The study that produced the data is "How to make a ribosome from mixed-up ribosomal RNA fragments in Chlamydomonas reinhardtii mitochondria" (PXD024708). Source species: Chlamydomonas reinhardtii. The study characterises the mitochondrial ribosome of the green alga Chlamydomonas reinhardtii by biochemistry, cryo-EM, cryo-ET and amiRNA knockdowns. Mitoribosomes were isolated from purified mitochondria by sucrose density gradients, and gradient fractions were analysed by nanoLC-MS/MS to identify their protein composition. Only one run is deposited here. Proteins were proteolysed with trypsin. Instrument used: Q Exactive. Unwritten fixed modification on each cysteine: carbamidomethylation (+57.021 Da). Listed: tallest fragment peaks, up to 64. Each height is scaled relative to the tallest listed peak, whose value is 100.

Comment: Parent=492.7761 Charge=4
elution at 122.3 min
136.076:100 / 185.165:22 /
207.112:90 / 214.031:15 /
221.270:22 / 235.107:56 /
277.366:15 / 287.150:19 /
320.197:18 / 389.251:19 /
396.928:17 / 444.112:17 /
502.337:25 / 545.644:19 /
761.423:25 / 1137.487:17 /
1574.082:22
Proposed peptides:
- AYVIFRPPAGQEHLLTR: 90%
Modified residues: none; Mass error: +0.6 ppm
Interpreted peaks: 136.076 = imm Y, 207.112 = a2, 235.107 = b2, 320.197 = y5²⁺, 389.251 = y3, 502.337 = y4, 545.644 = y14³⁺, 761.423 = y13²⁺